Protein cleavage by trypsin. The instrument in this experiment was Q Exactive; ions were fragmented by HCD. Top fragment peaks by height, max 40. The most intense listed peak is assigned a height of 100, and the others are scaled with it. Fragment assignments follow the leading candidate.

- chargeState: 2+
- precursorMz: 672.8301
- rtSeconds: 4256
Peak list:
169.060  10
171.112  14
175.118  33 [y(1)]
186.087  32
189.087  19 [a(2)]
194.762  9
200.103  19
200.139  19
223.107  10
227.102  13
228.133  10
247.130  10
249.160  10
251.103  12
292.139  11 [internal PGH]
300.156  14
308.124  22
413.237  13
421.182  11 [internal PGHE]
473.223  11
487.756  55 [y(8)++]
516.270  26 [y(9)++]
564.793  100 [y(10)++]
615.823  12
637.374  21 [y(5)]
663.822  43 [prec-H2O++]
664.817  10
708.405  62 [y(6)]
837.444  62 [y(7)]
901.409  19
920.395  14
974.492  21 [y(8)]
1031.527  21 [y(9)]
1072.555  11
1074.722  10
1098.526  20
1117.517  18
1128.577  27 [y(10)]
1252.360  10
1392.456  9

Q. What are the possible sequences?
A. DTPGHEAFTTLR
Estimated confidence: 0.99
Also possible: nothing close

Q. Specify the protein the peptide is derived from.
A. Translation initiation factor IF-2 (infB, O67825), residues 362 to 373.